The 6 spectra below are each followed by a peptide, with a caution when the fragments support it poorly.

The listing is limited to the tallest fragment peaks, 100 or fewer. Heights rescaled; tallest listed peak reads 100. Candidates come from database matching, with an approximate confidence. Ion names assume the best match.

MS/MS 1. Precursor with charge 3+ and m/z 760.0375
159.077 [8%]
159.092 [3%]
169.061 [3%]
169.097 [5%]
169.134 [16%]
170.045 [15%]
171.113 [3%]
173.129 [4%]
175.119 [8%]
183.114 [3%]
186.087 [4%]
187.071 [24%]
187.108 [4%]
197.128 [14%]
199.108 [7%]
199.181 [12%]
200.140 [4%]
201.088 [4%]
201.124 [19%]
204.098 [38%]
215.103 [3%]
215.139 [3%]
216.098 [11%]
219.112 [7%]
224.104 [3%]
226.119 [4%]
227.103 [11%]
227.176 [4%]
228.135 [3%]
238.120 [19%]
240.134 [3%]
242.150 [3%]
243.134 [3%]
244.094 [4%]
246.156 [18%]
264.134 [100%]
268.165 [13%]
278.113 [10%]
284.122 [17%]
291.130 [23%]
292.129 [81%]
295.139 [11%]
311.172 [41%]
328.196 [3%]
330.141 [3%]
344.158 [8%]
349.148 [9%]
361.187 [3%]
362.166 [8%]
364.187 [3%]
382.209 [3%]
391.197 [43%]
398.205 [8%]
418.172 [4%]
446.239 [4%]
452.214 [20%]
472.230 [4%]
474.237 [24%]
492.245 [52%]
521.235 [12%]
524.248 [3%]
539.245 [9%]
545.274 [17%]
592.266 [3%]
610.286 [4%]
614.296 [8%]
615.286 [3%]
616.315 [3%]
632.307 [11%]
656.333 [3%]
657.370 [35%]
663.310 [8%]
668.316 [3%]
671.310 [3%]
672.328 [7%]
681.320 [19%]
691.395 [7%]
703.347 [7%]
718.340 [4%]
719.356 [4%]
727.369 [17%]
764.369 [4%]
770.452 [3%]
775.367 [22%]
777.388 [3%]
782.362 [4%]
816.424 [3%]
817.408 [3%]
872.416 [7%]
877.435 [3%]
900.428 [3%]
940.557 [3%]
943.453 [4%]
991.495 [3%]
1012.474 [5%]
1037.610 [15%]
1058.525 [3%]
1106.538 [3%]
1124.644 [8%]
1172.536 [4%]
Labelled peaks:
- a2, 264.134
- b2, 292.129
- b4, 492.245
- b3, 391.197
- PVN internal, 311.172
- y2, 204.098
- b4-H2O, 474.237
- y2-NH3, 187.071
- y3, 291.130
- b7, 775.367
- PEGPA internal, 452.214
- VT internal, 201.124
- PEG internal, 284.122
- PVNYA internal, 545.274
- PV-CO internal, 169.134
- PV internal, 197.128
- APV internal, 268.165
- ASG internal, 216.098
- PE internal, 227.103
- PVNYAS internal, 632.307
- NY internal, 278.113
- PEGPAS internal, 539.245
- NYA internal, 349.148
- AS internal, 159.077
- y4, 362.166
- y4-H2O, 344.158
- PASAA internal, 398.205
- TP internal, 199.108
- b8, 872.416
- b10-H2O, 1012.474
- PA internal, 169.097
- GPA internal, 226.119
- VT-CO internal, 173.129
- b9, 943.453
- y2-H2O, 186.087
- b6, 718.340
- APVN internal, 382.209
- YVT internal, 364.187
- AAP internal, 240.134
- TP-CO internal, 171.113
- y11, 1106.538
- VT-H2O internal, 183.114
Suggested sequence: [Carbamidomethyl]-AYVTPEGPASAAPVNYASLASGQ [75%]

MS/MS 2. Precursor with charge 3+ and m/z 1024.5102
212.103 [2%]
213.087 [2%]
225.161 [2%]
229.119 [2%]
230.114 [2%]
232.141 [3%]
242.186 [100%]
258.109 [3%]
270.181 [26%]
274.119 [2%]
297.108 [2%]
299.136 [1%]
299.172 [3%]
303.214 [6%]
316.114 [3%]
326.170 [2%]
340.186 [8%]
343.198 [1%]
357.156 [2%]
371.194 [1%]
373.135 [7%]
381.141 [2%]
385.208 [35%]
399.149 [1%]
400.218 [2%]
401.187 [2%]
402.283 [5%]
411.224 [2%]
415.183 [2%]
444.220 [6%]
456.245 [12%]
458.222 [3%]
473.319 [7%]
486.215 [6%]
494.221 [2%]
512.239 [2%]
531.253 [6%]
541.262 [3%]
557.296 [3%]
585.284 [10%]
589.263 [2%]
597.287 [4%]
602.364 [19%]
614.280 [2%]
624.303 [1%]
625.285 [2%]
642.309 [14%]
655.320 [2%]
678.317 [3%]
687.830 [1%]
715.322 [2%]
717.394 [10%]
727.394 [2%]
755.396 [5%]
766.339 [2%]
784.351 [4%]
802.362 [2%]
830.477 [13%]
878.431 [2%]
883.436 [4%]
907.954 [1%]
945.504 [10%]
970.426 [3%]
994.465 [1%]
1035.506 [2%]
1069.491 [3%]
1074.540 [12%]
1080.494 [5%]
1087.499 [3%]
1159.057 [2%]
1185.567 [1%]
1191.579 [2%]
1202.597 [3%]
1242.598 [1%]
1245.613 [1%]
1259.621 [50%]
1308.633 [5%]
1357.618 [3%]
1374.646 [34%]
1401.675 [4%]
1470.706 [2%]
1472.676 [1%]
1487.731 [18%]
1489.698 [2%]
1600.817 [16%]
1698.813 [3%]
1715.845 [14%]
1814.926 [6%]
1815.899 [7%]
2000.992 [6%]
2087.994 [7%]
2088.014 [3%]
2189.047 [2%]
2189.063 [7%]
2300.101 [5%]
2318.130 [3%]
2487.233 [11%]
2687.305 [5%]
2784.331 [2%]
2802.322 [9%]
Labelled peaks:
- a2, 242.186
- y11, 1259.621
- b3, 385.208
- y12, 1374.646
- b2, 270.181
- y5, 602.364
- y13, 1487.731
- y14, 1600.817
- y15, 1715.845
- b6, 642.309
- y7, 830.477
- b4, 456.245
- y9, 1074.540
- y22, 2487.233
- b5, 585.284
- y6, 717.394
- y8, 945.504
- y25, 2802.322
- y4, 473.319
- y19, 2189.063
- QED internal, 373.135
- y16, 1814.926
- y2, 303.214
- y17, 2000.992
- y23²⁺, 1308.633
- y20-NH3, 2300.101
- y24, 2687.305
- b7, 755.396
- y3, 402.283
- b8, 883.436
- y25²⁺, 1401.675
- y18, 2088.014
- y12-NH3, 1357.618
- QE internal, 258.109
- a5, 557.296
- GLQ internal, 299.172
- y15-NH3, 1698.813
- DAE internal, 316.114
- y10, 1202.597
- SW internal, 274.119
- QT internal, 230.114
- y18-H2O²⁺, 1035.506
- y25-H2O, 2784.331
- a7, 727.394
- y13-NH3, 1470.706
- VDAE internal, 415.183
- GLQT internal, 400.218
- DL internal, 229.119
- QT-H2O internal, 212.103
- y20²⁺, 1159.057
- y11-NH3, 1242.598
- AEGL internal, 371.194
- LQT internal, 343.198
- y12²⁺, 687.830
- b6-H2O, 624.303
- y16²⁺, 907.954
- y10-NH3, 1185.567
Suggested sequence: [Carbamidomethyl]-LVDAEGLQTSWVDLLDGQEDIDEAVKR [75%]

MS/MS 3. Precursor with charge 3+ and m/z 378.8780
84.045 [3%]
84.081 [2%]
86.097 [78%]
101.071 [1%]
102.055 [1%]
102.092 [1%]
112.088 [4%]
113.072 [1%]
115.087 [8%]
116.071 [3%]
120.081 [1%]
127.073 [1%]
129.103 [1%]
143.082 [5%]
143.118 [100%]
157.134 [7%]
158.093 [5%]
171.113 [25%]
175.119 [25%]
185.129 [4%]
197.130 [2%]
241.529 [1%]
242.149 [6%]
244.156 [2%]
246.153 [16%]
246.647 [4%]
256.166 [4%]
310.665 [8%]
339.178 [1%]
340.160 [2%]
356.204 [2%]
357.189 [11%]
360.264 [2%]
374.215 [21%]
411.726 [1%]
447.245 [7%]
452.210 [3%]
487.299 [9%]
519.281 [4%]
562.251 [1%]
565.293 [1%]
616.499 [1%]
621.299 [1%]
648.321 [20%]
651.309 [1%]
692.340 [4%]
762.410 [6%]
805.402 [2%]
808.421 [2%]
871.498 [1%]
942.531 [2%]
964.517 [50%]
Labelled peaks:
- a2, 143.118
- imm L/I, 86.097
- y9, 964.517
- b2, 171.113
- y1, 175.119
- y3, 374.215
- y2, 246.153
- y3-NH3, 357.189
- y4, 487.299
- AA-CO internal, 115.087
- y8²⁺, 447.245
- LA-CO internal, 157.134
- b3, 242.149
- AA internal, 143.082
- y1-NH3, 158.093
- y6-NH3, 692.340
- imm R-NH3, 112.088
- LA internal, 185.129
- LAA internal, 256.166
- imm Q-NH3, 84.045
- y3-H2O, 356.204
- y4²⁺, 244.156
- y5-NH3, 621.299
- y7²⁺, 411.726
- imm Q, 101.071
Suggested sequence: GLAALAEIQAR + a sodium ion in place of a proton (+21.982 Da) (site open) [90%]
Source protein: Short chain dehydrogenase (BJF96_g10302, A0AA45AH17)

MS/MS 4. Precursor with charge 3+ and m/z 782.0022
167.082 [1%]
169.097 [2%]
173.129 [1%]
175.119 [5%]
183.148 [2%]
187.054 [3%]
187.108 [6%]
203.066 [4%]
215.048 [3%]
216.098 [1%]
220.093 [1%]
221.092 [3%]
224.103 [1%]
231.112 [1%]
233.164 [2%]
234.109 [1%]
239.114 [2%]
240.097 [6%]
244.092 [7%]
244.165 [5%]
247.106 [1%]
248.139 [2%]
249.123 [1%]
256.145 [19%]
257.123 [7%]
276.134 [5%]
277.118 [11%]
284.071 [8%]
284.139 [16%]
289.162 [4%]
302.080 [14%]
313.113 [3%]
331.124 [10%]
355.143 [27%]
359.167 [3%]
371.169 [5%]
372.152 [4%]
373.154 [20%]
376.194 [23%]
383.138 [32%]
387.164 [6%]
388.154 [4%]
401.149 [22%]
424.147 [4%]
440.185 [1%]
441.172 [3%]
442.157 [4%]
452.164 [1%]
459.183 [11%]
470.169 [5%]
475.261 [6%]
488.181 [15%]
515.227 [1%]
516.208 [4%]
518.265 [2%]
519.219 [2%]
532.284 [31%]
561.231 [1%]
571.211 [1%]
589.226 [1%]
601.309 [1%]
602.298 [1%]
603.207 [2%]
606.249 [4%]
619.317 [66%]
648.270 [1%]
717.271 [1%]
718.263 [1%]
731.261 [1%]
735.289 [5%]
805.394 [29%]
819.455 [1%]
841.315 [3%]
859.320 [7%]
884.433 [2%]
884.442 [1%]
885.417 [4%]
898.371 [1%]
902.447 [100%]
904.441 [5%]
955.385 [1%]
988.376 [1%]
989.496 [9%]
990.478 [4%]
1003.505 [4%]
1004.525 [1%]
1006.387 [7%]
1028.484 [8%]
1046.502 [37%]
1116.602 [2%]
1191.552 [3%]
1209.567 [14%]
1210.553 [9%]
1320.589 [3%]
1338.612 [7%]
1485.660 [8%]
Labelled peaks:
- y8, 902.447
- y6, 619.317
- y10, 1046.502
- b4-H2O, 383.138
- y5, 532.284
- y7, 805.394
- y3, 376.194
- b4, 401.149
- a4, 373.154
- PW-CO internal, 256.145
- PW internal, 284.139
- b5, 488.181
- y11, 1209.567
- b3, 302.080
- SDQQ internal, 459.183
- FE internal, 277.118
- SDQ internal, 331.124
- b3-H2O, 284.071
- y10-H2O, 1028.484
- b9, 1006.387
- y12, 1338.612
- QQ internal, 257.123
- b8, 859.320
- DQ internal, 244.092
- y4, 475.261
- SV internal, 187.108
- QF internal, 276.134
- SPW internal, 371.169
- y1, 175.119
- b5-H2O, 470.169
- DQQ internal, 372.152
- SD internal, 203.066
- y2, 289.162
- y8-NH3, 885.417
- b8-H2O, 841.315
- y3-NH3, 359.167
- a2, 187.054
- YG internal, 221.092
- y11-H2O, 1191.552
- b2, 215.048
- SDQ-H2O internal, 313.113
- y12-H2O, 1320.589
- b6, 603.207
- SV-H2O internal, 169.097
- QF-CO internal, 248.139
- DQQF internal, 519.219
- b9-H2O, 988.376
- b7, 731.261
- FE-CO internal, 249.123
- y6-H2O, 601.309
- y8-H2O, 884.442
- DQ-CO internal, 216.098
Suggested sequence: C[Pyro-carbamidomethyl]ASVSDQQFEYGSPWSGVSNR [75%]

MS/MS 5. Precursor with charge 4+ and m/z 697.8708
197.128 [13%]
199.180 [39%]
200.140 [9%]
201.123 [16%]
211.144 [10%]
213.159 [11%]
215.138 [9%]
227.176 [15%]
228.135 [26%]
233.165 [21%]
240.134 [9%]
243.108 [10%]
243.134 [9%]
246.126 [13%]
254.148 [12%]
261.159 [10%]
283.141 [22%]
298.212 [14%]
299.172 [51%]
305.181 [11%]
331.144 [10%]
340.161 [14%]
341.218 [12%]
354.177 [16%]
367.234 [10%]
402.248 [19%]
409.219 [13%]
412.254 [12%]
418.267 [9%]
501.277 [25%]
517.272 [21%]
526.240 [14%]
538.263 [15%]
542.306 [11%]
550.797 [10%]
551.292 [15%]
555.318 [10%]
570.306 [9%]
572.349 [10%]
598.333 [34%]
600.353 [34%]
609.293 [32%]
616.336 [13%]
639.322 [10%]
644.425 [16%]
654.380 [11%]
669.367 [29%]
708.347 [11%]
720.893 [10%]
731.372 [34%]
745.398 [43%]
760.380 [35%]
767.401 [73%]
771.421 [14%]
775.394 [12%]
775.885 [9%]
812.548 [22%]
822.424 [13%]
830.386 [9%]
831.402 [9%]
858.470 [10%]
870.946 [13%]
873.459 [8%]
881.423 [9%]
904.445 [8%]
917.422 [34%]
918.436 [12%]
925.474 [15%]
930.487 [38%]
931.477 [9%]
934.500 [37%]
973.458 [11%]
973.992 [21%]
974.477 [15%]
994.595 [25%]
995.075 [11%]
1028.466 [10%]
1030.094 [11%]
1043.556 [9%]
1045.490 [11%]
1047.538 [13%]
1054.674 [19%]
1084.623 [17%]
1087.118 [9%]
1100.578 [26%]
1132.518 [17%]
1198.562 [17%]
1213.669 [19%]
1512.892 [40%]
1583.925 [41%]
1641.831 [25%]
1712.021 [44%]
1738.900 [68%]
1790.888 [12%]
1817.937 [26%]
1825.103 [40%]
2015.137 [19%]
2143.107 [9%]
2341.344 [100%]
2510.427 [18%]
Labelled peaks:
- y7, 767.401
- y12, 1198.562
- y2-NH3, 201.123
- y9, 925.474
- b3, 298.212
- y17, 1790.888
- b4, 412.254
- y3, 305.181
- y2-H2O, 200.140
- y4, 418.267
Suggested sequence: ALLNALVTSN[Deamidated]GKFFLGTDSAPHDISAK [50%]; alternatively ALLNALVTSNGKFFLGTDSAPHDISAK picked at isotope +1 [35%]
Deamidation and a 13C precursor both add about 1 Da.
Source protein: dihydroorotase (BJF96_g4470, A0A2J8CJX2)

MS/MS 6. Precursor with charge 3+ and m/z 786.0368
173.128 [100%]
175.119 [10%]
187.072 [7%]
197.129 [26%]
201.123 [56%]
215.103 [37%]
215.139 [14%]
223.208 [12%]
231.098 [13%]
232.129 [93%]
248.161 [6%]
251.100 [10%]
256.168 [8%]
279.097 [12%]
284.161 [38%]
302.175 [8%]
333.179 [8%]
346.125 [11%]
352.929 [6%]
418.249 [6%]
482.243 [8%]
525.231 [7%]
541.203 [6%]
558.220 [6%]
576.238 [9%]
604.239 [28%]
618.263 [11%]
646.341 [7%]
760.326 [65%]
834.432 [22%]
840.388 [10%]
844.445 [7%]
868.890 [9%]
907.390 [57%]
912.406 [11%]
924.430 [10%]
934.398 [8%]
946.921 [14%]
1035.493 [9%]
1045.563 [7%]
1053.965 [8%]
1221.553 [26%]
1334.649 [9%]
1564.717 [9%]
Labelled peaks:
- SL-CO internal, 173.128
- y2, 232.129
- b7, 760.326
- b8, 907.390
- SL internal, 201.123
- y2-NH3, 215.103
- b5, 604.239
- b11, 1221.553
- IT-H2O internal, 197.129
- b18-H2O²⁺, 946.921
- IT internal, 215.139
- TE internal, 231.098
- b2, 279.097
- b17²⁺, 912.406
- TED internal, 346.125
- b15²⁺, 840.388
- a2, 251.100
- b14, 1564.717
- a5, 576.238
- b9, 1035.493
- b16²⁺, 868.890
- b12, 1334.649
- b20-H2O²⁺, 1053.965
- y3, 333.179
- GE internal, 187.072
Suggested sequence: YDSTHGVFKGEITEDGSSLTVN [99%]
Chemical formula: C101H154N26O39 | Monoisotopic mass: 2355.0866 Da | Specificity: one end was not made by the enzyme

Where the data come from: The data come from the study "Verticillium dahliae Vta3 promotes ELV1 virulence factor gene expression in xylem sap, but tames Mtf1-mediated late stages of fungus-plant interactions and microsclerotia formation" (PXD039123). Origin (species): Verticillium dahliae JR2. The study examines how the transcription factor Vta3 of the tomato wilt fungus Verticillium dahliae controls virulence genes and the regulator Mtf1. For proteomics, GFP-Trap pull-downs from the wild type, a free-GFP strain and a Vta3-GFP strain tested whether Mtf1 co-purifies with Vta3. Digestion of the proteins employed trypsin. The instrument was Q Exactive HF. The software merged each recognised isotope cluster into one peak at charge 1.